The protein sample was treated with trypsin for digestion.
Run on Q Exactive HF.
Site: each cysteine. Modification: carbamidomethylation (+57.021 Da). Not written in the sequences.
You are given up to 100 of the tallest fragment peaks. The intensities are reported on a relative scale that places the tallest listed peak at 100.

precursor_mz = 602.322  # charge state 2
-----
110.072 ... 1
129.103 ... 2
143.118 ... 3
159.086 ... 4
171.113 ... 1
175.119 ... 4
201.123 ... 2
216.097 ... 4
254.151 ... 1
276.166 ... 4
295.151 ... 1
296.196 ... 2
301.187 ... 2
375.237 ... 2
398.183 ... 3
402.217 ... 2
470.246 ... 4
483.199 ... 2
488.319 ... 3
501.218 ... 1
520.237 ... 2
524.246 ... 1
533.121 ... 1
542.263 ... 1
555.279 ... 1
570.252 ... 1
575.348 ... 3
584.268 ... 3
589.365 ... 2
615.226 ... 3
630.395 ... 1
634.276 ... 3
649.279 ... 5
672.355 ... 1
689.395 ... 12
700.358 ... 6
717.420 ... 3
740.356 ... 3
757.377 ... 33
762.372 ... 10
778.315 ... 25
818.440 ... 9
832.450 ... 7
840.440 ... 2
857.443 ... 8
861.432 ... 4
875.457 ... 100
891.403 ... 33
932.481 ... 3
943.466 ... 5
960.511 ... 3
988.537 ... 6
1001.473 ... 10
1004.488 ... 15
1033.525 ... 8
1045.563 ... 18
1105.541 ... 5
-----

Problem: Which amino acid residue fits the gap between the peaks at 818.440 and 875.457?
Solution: Gap of 57.017 observed, consistent with residue mass 57.021 for glycine (G).

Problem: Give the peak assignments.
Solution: y1 +R at 175.119, y4 +SII at 488.319, y5 +S at 575.348, y6 +N at 689.395, y7 +E at 818.440, y8 +G at 875.457, y9 +I at 988.537, y10 +G at 1045.563, b3 +SAG at 216.097, y8-H2O at 857.443, int(GI-CO) at 143.118, int(GI) at 171.113, int(SI) at 201.123

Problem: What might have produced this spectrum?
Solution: SAGIGENSSIIR (almost certain, 99%)

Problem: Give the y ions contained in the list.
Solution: y1, y4, y5, y6, y7, y8, y9 and y10.

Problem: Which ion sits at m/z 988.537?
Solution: The signal at m/z 988.537 corresponds to y9, namely the last 9 residues (IGENSSIIR), charge 1+.